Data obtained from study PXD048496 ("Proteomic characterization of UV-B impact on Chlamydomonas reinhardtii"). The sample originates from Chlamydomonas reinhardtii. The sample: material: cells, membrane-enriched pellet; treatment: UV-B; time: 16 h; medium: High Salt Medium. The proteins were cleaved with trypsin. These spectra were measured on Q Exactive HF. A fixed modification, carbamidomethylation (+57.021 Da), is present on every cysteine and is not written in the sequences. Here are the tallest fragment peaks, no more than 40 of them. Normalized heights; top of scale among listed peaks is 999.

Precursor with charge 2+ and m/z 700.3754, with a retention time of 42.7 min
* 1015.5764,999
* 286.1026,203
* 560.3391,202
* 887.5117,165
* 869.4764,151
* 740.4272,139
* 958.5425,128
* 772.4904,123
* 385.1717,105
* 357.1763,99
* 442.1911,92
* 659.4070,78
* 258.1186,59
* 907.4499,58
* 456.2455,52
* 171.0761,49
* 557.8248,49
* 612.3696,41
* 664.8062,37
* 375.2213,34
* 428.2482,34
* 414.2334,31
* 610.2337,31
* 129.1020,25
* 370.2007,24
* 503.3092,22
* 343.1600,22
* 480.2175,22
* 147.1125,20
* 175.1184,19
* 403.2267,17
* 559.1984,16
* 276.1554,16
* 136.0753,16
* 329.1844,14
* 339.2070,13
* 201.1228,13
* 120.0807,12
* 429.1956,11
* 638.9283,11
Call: [Formyl]-AADVGADLVGKVEK 0.85
Share of listed intensity explained: 71%
Neutral mass: 1398.736 Da
Residues whose order the peaks leave open: A1-A2, G10-K11
Ion assignments:
ion	m/z
y1-H2O+	129.1020
y1+	147.1125
b2+	171.0761
y2+	276.1554
b3+	286.1026
ADVG internal	343.1600
a4+	357.1763
y3+	375.2213
b4+	385.1717
GKVE internal	414.2334
b5+	442.1911
y11++	557.8248
y5+	560.3391
y6+	659.4070
y7+	772.4904
y8+	887.5117
y10+	1015.5764